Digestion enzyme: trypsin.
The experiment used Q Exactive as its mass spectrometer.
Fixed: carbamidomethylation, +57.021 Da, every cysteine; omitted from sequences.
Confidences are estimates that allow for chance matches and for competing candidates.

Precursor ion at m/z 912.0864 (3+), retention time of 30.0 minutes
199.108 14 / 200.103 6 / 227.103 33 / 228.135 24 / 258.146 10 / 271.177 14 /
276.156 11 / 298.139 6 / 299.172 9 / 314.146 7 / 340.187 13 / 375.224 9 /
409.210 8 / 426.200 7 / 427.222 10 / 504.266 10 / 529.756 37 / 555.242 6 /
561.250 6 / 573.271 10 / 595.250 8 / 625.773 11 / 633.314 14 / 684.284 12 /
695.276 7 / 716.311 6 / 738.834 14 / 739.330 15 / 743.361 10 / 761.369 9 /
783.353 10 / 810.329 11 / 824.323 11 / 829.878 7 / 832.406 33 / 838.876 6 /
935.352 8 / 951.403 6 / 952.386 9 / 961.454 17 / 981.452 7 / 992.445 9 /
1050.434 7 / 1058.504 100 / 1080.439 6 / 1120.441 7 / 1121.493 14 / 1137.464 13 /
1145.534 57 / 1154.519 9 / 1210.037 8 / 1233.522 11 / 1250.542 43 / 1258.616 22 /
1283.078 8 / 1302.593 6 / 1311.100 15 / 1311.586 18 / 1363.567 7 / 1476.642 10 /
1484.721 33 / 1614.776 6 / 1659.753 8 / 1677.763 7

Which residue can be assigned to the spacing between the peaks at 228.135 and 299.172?
Observed 71.037, residue mass 71.037, matched to alanine (A).

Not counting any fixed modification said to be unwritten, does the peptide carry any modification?
None to report.

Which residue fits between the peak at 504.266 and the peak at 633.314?
The residue mass of glutamate (E) is 129.043, which matches the gap of 129.048.

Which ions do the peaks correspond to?
y2 +EK 276.16
y3 +V 375.22
y4 +E 504.27
y5 +E 633.31
y6 +Q 761.37
y7 +A 832.41
y8 +E 961.45
y9 +P 1058.50
y9²⁺ 529.76
y10 +S 1145.53
y10²⁺ 573.27
y11 +L 1258.62
y13 +PE 1484.72
y20²⁺ 1154.52
y24²⁺ 1311.10
b3 +IGG 228.14
b4 +A 299.17
b10 992.45
b11 +E 1121.49
b11²⁺ 561.25
b12 +E 1250.54
b12²⁺ 625.77
b14 +PE 1476.64
b14²⁺ 738.83
b16²⁺ +LS 838.88
y2-H2O 258.15
y6-H2O 743.36
y21-NH3²⁺ 1210.04
y24-NH3²⁺ 1302.59
b12-NH3 1233.52
b16-NH3 1659.75
b16-H2O²⁺ 829.88
a4 271.18
internal EP-CO 199.11
internal AQ 200.10
internal EP 227.10
internal PEA 298.14
internal AQN 314.15
internal PEL 340.19
internal PEAQ 426.20
internal PELS 427.22
internal PEAQE 555.24
internal PEAQEE 684.28
b14²⁺ 13C 739.33

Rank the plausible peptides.
#1 IGGAQNDQAHEEPELSPEAQEEVEK - 0.99

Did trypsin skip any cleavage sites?
None were missed.